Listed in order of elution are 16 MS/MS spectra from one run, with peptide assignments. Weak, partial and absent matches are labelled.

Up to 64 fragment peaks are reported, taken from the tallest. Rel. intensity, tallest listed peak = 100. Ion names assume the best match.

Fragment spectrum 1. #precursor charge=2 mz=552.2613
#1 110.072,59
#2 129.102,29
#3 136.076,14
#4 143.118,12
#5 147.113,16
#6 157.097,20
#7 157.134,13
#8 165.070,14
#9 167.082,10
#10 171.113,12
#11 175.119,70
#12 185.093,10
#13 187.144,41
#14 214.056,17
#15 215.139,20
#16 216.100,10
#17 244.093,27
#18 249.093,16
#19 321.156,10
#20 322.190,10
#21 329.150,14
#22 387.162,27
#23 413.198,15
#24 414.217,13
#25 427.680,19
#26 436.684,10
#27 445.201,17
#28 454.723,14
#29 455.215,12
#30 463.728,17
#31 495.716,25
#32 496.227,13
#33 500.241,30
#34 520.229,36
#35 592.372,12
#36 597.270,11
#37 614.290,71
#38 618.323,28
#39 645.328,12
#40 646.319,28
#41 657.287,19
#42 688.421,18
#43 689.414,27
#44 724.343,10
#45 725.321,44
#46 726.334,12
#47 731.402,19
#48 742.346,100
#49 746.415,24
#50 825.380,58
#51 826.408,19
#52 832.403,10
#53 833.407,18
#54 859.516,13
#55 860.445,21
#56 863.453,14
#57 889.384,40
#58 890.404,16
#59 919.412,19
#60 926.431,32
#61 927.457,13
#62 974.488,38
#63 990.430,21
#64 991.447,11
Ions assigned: 175.119 y_1, 187.144 a_2, 215.139 b_2, 387.162 y_3, 413.198 y_7-CH4SO 2+, 436.684 y_7-NH3 2+, 445.201 y_7 2+, 495.716 y_8 2+, 500.241 y_4, 597.270 y_5-NH3, 614.290 y_5, 724.343 y_6-H2O, 725.321 y_6-NH3, 742.346 y_6, 825.380 y_7-CH4SO, 889.384 y_7, 926.431 y_8-CH4SO, 990.430 y_8
Matches:
* LTM(+15.99)QNLN(-17.03)DR	0.35
* ITM(+15.99)QNLN(-17.03)DR	0.35
The I/L forms fit the peaks equally well.

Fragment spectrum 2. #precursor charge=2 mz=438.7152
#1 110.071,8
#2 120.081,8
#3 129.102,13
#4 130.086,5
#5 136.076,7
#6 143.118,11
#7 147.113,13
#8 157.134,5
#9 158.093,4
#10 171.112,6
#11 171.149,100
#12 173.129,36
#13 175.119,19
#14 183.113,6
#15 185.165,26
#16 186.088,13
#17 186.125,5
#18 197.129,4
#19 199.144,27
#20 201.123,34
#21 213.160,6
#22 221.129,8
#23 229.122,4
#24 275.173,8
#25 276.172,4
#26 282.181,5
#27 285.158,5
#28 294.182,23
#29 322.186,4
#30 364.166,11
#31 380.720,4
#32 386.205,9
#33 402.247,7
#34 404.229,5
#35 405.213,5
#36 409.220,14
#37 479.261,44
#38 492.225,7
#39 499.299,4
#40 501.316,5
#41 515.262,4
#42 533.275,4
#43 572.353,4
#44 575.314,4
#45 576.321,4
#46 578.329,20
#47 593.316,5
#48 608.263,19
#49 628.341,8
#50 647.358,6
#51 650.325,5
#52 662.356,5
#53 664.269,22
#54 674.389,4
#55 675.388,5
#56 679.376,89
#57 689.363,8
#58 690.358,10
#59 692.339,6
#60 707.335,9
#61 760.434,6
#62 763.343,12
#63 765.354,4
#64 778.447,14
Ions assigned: 129.102 y_1-H2O, 130.086 y_1-NH3, 147.113 y_1, 185.165 a_2, 186.125 y_2-H2O, 213.160 b_2, 364.166 y_3, 492.225 y_5, 664.269 y_7, 763.343 y_8
Matches:
* IVGDGAC(+57.02)GK	0.85

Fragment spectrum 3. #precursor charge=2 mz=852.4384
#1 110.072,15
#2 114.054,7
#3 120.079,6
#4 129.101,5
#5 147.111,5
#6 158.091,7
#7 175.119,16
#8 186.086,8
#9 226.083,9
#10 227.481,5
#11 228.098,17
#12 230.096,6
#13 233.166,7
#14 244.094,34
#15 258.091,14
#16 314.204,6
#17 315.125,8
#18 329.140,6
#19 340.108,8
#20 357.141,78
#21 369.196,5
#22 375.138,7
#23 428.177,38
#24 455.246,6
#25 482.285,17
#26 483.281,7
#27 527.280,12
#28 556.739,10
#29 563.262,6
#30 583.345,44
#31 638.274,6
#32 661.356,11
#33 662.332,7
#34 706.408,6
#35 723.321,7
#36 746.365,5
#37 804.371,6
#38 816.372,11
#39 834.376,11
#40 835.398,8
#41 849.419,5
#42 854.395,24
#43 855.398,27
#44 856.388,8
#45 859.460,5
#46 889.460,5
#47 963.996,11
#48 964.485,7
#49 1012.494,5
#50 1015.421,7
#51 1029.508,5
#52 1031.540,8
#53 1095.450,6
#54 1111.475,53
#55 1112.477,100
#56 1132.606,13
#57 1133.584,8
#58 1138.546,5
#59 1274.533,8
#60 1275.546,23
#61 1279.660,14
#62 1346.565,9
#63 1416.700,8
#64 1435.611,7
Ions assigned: 129.101 y_1-H2O, 147.111 y_1, 158.091 a_2, 186.086 b_2, 563.262 y_5, 662.332 y_6, 889.460 y_8
Matches:
* NADQVERNIVDTEAK at M+2	0.35

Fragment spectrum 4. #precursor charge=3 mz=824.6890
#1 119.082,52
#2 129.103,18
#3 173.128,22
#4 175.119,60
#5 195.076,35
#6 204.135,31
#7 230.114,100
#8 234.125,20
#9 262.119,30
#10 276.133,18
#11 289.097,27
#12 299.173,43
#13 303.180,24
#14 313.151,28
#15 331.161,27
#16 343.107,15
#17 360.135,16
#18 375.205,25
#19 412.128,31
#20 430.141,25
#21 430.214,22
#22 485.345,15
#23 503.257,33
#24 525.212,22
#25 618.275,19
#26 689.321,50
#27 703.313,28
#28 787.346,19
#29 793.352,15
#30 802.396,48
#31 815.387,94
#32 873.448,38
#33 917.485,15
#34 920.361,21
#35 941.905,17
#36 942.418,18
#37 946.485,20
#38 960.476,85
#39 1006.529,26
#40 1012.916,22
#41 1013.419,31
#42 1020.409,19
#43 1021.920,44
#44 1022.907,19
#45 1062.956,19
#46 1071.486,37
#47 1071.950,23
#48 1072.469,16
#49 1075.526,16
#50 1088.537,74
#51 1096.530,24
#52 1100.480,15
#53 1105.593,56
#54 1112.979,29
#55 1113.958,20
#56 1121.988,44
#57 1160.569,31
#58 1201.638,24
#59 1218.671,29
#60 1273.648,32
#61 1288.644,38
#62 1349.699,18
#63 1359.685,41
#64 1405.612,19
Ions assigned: 129.103 y_1-H2O, 204.135 y_2, 230.114 b_2, 313.151 b_3-H2O, 331.161 b_3, 703.313 y_12 2+, 941.905 y_16 2+, 1012.916 y_17-H2O 2+, 1013.419 y_17-H2O 2+ isotope, 1021.920 y_17 2+, 1112.979 y_19-H2O 2+, 1121.988 y_19 2+, 1405.612 y_12
Matches:
* TQTVC(+57.02)NFTDGALVQHQEWDGK plus a calcium ion in place of two protons (+37.947 Da), site not determined	0.40

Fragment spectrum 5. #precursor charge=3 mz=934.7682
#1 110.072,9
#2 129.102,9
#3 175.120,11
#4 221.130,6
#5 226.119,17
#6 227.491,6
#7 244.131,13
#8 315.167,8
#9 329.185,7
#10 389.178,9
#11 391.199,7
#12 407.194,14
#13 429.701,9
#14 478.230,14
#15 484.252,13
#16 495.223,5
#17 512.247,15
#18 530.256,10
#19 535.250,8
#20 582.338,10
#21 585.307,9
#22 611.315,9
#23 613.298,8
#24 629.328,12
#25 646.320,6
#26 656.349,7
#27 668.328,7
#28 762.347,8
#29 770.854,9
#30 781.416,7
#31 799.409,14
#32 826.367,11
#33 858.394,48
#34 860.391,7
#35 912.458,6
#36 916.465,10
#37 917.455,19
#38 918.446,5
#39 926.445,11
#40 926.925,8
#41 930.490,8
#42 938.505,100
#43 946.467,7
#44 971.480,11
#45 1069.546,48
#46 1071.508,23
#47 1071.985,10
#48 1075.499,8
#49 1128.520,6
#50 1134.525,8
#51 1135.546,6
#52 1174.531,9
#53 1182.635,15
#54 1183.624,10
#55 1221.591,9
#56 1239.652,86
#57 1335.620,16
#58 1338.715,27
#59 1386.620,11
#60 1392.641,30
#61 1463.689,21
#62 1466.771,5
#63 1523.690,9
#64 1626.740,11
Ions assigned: 129.102 b_2 2+, 175.120 y_1, 429.701 y_7 2+, 646.320 y_5, 858.394 y_7, 971.480 y_8, 1221.591 y_10
Matches:
* KKN(+0.98)GNYC(+57.02)VLQMDQSYIPDENEVR at M+1	0.60
* KKNGN(+0.98)YC(+57.02)VLQMDQSYIPDENEVR at M+1	0.10
* KKNGNYC(+57.02)VLQ(+0.98)MDQSYIPDENEVR at M+1	0.05
* KKNGNYC(+57.02)VLQMDQ(+0.98)SYIPDENEVR at M+1	0.05

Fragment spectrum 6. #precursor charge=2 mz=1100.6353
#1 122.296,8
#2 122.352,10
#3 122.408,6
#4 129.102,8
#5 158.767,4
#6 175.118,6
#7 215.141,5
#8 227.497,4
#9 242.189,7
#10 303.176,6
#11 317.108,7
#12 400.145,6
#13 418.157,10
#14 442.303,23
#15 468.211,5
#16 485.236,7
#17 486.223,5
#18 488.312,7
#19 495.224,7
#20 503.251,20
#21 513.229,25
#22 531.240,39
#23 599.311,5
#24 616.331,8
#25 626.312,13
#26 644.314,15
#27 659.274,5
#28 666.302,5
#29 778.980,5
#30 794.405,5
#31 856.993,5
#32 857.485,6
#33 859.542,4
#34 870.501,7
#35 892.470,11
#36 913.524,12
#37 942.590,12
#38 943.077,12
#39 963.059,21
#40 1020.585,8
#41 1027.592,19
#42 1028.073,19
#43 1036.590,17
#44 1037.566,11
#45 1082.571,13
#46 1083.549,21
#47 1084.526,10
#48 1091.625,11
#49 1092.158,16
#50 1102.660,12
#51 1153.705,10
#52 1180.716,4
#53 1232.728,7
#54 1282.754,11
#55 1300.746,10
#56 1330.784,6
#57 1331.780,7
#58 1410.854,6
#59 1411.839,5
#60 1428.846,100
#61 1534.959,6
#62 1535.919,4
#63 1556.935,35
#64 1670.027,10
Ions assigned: 129.102 y_1-H2O, 215.141 TL internal, 242.189 IK internal, 317.108 b_4, 400.145 b_5-H2O, 418.157 b_5, 488.312 y_4, 513.229 b_6-H2O, 531.240 b_6, 616.331 a_7, 626.312 b_7-H2O, 644.314 b_7, 778.980 y_14 2+, 856.993 b_17 2+, 892.470 y_8, 913.524 b_18 2+, 942.590 y_17 2+, 963.059 b_19 2+, 1020.585 y_9, 1027.592 b_20 2+, 1091.625 precursor-H2O 2+, 1180.716 b_12, 1232.728 y_11, 1331.780 y_12, 1410.854 y_13-H2O, 1411.839 y_13-NH3, 1428.846 y_13, 1556.935 y_14, 1670.027 y_15
Matches:
* GGSDTLIKPVLVKPEGVLVEK and a sodium ion in place of a proton (+21.982 Da), position not fixed by the fragments	0.90

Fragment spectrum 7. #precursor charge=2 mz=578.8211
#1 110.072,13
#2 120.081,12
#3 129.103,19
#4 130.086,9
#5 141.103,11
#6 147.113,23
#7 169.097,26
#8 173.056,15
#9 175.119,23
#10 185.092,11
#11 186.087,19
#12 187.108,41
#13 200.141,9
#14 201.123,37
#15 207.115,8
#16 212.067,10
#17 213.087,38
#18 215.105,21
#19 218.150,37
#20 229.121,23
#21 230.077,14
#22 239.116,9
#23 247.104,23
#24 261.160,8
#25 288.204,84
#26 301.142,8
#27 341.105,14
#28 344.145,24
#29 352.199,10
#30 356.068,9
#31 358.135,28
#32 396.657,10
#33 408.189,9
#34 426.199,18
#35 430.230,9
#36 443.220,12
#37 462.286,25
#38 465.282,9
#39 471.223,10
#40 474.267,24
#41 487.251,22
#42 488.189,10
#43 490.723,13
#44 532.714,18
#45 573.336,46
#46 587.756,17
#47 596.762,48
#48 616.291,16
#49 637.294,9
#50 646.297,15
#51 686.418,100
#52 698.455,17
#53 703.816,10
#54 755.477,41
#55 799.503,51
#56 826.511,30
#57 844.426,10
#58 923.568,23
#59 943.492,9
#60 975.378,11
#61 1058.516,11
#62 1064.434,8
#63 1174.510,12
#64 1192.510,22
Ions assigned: 173.056 b_2, 175.119 y_1, 212.067 b_3-H2O, 230.077 b_3, 288.204 y_2, 341.105 b_4-NH3, 358.135 b_4, 471.223 b_5, 474.267 y_4, 573.336 y_5, 686.418 y_6, 799.503 y_7
Matches:
* N(+0.98)GGQILVADLR	0.98

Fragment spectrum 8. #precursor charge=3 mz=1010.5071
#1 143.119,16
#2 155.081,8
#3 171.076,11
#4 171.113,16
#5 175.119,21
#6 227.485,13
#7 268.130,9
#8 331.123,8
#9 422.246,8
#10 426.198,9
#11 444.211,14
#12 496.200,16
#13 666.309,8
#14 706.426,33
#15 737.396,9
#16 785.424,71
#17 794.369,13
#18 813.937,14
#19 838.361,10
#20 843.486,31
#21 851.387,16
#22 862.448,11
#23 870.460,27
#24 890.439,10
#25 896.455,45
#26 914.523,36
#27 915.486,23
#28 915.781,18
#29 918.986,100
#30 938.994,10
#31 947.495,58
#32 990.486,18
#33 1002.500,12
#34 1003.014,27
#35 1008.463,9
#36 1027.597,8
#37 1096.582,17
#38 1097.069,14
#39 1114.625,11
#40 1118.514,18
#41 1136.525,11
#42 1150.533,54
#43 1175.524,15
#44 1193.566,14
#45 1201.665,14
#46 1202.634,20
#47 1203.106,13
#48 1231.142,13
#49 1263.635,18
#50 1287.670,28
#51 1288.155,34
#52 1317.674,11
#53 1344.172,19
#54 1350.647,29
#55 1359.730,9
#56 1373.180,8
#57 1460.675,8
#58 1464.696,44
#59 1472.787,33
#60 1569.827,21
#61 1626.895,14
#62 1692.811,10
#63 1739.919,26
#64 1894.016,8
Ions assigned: 143.119 a_2, 155.081 GP internal, 171.076 GP(+15.99) internal, 171.113 b_2, 175.119 y_1, 268.130 b_3-H2O, 422.246 y_7 2+, 706.426 y_6, 785.424 y_15 2+, 813.937 y_16 2+, 838.361 b_9, 843.486 y_7, 870.460 y_17 2+, 914.523 y_8, 918.986 y_18 2+, 938.994 y_19-NH3 2+, 947.495 y_19 2+, 1003.014 y_20-NH3 2+, 1008.463 b_11, 1027.597 y_9, 1096.582 y_22 2+, 1114.625 y_10, 1118.514 b_12-H2O, 1136.525 b_12, 1175.524 b_13-H2O, 1201.665 y_11, 1202.634 y_24 2+, 1231.142 y_25 2+, 1287.670 y_26 2+, 1344.172 y_27 2+, 1359.730 y_13, 1460.675 b_16, 1472.787 y_14, 1569.827 y_15, 1739.919 y_17
Matches:
* GLDGP(+15.99)P(+15.99)GPDGLQGPP(+15.99)GPP(+15.99)GTSSIAHGFLITR	0.85

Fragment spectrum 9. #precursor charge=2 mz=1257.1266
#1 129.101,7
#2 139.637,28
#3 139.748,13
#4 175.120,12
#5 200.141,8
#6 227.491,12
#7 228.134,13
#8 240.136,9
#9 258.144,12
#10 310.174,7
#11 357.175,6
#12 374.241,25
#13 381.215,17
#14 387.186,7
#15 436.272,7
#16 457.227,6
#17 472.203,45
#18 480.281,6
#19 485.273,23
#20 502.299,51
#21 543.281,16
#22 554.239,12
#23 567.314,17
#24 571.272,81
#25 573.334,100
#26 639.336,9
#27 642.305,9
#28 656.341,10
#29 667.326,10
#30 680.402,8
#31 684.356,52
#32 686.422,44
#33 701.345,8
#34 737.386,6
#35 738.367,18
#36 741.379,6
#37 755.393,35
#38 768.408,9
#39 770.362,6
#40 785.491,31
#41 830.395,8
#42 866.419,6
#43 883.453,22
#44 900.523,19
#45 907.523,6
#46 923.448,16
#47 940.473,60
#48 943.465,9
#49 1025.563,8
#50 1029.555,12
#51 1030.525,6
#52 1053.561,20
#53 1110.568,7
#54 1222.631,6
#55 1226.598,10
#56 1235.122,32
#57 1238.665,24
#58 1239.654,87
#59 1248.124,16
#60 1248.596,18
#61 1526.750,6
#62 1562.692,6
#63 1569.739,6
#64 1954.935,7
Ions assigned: 129.101 y_1-H2O, 240.136 b_3-H2O, 258.144 b_3, 310.174 y_2, 381.215 y_3, 387.186 b_4, 480.281 y_4, 567.314 y_5, 680.402 y_6, 701.345 b_7, 741.379 y_12 2+, 830.395 b_8, 907.523 y_8, 943.465 b_9, 1030.525 b_10
Matches:
* SAVEKGEELSC(+57.02)EERNLLSVAYK at M+2	0.85

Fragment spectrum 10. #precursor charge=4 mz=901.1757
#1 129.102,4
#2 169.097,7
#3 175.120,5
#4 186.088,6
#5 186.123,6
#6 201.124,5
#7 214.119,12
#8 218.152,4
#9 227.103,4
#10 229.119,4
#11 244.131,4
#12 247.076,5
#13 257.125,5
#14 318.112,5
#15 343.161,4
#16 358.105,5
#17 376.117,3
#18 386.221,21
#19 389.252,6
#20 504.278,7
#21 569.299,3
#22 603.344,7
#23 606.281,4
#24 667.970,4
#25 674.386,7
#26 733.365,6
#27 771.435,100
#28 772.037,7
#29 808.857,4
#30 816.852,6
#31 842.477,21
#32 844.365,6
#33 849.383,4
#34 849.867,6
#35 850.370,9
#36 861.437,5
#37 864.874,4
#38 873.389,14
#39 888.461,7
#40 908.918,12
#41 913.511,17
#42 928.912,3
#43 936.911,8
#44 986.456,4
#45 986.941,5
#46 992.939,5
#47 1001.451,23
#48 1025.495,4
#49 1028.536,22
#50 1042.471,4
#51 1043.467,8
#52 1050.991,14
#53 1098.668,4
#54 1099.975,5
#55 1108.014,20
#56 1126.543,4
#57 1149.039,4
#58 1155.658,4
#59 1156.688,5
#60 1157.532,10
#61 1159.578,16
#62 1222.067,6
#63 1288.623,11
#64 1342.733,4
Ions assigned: 169.097 AP internal, 175.120 y_1, 186.088 GQ internal, 186.123 y_3-H2O 2+, 201.124 VE-CO internal, 214.119 VN internal, 227.103 b_2-NH3, 229.119 VE internal, 244.131 b_2, 247.076 MD internal, 257.125 AGQ internal, 318.112 MDA internal, 343.161 b_8 3+, 358.105 EMD-H2O internal, 376.117 EMD internal, 386.221 y_7 2+, 389.252 y_3, 504.278 y_4, 603.344 y_5, 606.281 b_15 3+, 667.970 b_17 3+, 674.386 y_6, 771.435 y_7, 772.037 b_20 3+, 816.852 b_13 2+, 842.477 y_8, 864.874 b_14-NH3 2+, 873.389 b_14 2+, 908.918 b_15 2+, 913.511 y_9, 928.912 b_16-NH3 2+, 992.939 b_17-NH3 2+, 1001.451 b_17 2+, 1028.536 y_10, 1042.471 b_18-NH3 2+, 1050.991 b_18 2+, 1108.014 b_19 2+, 1149.039 b_20-NH3 2+, 1157.532 b_20 2+, 1159.578 y_11, 1222.067 b_21 2+, 1288.623 y_12
Matches:
* KN(+0.98)HEEEMKEFSNQLAGQVNVEMDAAPAVDLTR	0.90
* KNHEEEMKEFSN(+0.98)QLAGQVNVEMDAAPAVDLTR	0.05
The doubt is over which residue is modified.

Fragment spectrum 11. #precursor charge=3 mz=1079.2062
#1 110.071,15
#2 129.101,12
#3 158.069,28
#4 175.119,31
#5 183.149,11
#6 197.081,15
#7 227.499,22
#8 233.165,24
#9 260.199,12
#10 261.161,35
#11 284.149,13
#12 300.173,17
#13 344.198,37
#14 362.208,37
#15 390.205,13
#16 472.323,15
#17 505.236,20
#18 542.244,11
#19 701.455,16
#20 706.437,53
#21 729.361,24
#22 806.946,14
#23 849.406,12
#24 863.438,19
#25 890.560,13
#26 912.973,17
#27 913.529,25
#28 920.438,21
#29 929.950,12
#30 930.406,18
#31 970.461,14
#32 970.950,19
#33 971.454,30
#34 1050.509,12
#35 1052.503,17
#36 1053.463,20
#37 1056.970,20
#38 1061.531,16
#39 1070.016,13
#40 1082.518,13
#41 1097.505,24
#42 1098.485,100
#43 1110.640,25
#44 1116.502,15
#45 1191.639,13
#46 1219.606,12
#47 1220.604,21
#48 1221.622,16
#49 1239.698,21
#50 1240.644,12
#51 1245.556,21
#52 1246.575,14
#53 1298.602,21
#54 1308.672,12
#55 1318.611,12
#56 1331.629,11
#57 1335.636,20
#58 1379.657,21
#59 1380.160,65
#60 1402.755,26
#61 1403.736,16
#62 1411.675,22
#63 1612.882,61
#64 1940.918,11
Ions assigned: 110.071 imm(H), 175.119 y_1, 390.205 y_3, 505.236 y_4, 863.438 b_16 2+, 912.973 b_17 2+, 930.406 y_7, 1098.485 y_9, 1298.602 y_11, 1308.672 b_24 2+, 1411.675 y_12
Matches:
* MKEIAEAYLGHPVTNAVITVPAYFN(+0.98)DSQR	0.85

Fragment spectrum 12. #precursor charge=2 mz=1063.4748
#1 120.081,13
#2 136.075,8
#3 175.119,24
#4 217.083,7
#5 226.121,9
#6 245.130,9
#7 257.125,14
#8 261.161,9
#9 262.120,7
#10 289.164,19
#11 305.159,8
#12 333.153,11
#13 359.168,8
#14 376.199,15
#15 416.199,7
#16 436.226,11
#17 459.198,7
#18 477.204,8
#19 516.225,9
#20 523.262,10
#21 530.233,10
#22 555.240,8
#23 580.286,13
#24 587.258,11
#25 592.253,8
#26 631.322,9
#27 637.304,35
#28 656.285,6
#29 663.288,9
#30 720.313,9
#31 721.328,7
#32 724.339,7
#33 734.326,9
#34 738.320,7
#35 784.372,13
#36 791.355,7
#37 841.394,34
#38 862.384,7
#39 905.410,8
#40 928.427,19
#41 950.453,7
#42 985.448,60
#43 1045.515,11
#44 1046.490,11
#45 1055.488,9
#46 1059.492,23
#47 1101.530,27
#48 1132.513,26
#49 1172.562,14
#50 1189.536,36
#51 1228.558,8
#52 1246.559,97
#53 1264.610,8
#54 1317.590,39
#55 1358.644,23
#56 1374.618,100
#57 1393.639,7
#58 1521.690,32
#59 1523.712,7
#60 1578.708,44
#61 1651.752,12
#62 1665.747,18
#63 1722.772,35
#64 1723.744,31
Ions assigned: 120.081 imm(F), 175.119 y_1, 257.125 b_4, 262.120 GGF internal, 289.164 y_3, 333.153 AGGF internal, 436.226 y_4, 523.262 y_5, 530.233 b_7-H2O, 580.286 y_6, 587.258 b_8-H2O, 637.304 y_7, 734.326 b_9-H2O, 784.372 y_8, 791.355 b_10-H2O, 841.394 y_9, 862.384 b_11-H2O, 928.427 y_10, 985.448 y_11, 1132.513 y_12, 1189.536 y_13, 1228.558 y_14-H2O, 1246.559 y_14, 1317.590 y_15, 1374.618 y_16, 1521.690 y_17, 1578.708 y_18, 1665.747 y_19, 1722.772 y_20
Matches:
* AAGGFGSGFGAGGFGSGFGGSFGGR	0.99

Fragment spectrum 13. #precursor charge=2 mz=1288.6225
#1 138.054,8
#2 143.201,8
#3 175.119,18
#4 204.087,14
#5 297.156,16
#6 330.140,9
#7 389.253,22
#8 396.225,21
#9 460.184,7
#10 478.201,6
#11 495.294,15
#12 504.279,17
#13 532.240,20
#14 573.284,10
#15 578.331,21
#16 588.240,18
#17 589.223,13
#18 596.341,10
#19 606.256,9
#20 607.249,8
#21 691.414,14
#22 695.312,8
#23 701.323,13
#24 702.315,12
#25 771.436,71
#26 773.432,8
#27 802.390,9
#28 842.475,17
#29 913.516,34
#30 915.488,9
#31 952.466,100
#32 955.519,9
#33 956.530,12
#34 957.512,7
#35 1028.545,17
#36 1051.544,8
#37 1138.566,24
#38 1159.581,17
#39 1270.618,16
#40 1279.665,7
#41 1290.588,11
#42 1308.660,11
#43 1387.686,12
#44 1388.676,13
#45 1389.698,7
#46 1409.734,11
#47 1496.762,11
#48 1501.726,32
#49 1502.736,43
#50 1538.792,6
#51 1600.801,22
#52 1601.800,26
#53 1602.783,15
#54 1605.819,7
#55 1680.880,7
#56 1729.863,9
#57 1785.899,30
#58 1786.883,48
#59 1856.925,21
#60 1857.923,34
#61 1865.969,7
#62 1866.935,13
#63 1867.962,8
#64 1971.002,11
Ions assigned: 175.119 y_1, 330.140 SNQ internal, 389.253 y_3, 460.184 b_4-H2O, 478.201 b_4, 504.279 y_4, 588.240 b_5-H2O, 589.223 b_5-NH3, 606.256 b_5, 701.323 b_6-H2O, 702.315 b_6-NH3, 771.436 y_7, 842.475 y_8, 913.516 y_9, 1028.545 y_10, 1159.581 y_11, 1270.618 b_12-H2O, 1387.686 y_13, 1502.736 y_14, 1601.800 y_15, 1729.863 y_16, 1786.883 y_17, 1857.923 y_18, 1971.002 y_19
Matches:
* EFSNQLAGQVN(+0.98)VEMDAAPAVDLTR	0.90

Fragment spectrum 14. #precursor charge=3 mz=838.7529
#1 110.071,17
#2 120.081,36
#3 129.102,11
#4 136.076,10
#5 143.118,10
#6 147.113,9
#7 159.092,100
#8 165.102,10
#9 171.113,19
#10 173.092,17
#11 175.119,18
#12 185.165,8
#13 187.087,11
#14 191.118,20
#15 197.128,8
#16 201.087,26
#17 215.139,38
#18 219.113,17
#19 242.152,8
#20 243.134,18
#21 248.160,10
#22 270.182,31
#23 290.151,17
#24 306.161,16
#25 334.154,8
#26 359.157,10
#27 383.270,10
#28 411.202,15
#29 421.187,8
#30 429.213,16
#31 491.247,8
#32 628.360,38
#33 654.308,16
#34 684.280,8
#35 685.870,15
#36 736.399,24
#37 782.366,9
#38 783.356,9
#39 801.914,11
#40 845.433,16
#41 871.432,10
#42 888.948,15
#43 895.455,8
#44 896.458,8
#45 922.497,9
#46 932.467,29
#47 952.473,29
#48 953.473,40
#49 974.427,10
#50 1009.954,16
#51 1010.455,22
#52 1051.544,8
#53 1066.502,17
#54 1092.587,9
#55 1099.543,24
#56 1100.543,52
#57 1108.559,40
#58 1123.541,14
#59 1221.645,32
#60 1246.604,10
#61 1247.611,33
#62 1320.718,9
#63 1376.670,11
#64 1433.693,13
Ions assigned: none made
Matches: no reliable match

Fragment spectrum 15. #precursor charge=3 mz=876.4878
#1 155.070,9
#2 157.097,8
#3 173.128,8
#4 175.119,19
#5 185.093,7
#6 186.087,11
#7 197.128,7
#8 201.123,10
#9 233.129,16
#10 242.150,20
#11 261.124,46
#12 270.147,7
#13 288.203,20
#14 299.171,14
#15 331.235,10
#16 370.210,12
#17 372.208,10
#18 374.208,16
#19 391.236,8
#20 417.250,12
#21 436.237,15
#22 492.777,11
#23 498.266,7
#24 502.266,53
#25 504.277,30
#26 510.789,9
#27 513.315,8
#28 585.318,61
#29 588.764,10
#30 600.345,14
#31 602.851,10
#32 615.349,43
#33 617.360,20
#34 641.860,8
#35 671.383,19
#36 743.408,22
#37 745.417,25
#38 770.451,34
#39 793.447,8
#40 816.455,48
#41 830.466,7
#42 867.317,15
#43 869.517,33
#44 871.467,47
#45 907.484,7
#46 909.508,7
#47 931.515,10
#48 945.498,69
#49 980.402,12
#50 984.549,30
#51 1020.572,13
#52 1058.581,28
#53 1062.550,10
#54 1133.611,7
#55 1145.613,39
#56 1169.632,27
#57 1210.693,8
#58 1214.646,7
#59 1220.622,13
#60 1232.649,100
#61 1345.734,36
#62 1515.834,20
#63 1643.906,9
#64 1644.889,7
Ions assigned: 173.128 IS-CO internal, 175.119 y_1, 186.087 QG internal, 201.123 IS internal, 233.129 a_2, 242.150 LQ internal, 261.124 b_2, 288.203 y_2, 299.171 IQG internal, 370.210 QLQ internal, 374.208 b_3, 417.250 y_3, 498.266 QLQQ internal, 502.266 b_4, 504.277 y_4, 615.349 b_5, 617.360 y_5, 743.408 b_6, 745.417 y_6, 816.455 y_7, 871.467 b_7, 945.498 y_8, 984.549 b_8, 1058.581 y_9, 1145.613 y_10, 1169.632 b_10, 1214.646 y_11-H2O, 1232.649 y_11, 1345.734 y_12, 1515.834 y_14, 1643.906 y_15
Matches:
* (+26.02)-YALQLQQIQGLISSIEAQLSELR	0.80

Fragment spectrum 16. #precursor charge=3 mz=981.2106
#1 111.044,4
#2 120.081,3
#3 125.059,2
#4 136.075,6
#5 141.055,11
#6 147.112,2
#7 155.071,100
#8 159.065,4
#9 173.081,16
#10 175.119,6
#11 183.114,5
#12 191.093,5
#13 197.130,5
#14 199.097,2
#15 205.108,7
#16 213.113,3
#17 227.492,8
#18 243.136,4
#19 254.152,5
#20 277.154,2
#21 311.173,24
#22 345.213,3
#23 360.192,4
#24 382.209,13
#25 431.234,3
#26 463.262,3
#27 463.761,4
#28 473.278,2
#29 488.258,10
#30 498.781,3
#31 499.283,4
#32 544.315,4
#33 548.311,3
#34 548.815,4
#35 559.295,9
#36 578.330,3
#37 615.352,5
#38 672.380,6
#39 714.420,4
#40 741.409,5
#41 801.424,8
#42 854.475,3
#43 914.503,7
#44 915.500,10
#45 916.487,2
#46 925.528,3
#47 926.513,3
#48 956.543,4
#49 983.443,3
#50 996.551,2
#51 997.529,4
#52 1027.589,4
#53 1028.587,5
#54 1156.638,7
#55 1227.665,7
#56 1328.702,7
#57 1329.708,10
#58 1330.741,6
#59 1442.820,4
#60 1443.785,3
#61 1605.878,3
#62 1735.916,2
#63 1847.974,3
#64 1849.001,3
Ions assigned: 136.075 imm(Y), 175.119 y_1, 183.114 b_2, 254.152 b_3, 311.173 b_4, 360.192 PVY internal, 382.209 b_5, 431.234 y_4, 473.278 PVYL internal, 488.258 y_5, 544.315 PVYLA internal, 559.295 y_6, 578.330 b_7, 615.352 PVYLAA internal, 672.380 y_7, 801.424 y_8, 854.475 b_9, 914.503 y_9, 915.500 y_17-NH3 2+, 925.528 b_10, 996.551 b_11, 1027.589 y_10, 1028.587 y_10 isotope, 1156.638 y_11, 1227.665 y_12, 1328.702 y_13, 1329.708 y_13 isotope
Matches:
* (+26.02)-VGAGAPVYLAAVLEYLTAEILELAGNAAR	0.90

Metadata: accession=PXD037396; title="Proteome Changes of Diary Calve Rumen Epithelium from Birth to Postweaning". Taxon: Bos taurus. The sample: strain: Holstein; material: rumen epithelium. Proteolytic enzyme: trypsin. The instrument in this experiment was Q Exactive HF; ions were fragmented by HCD.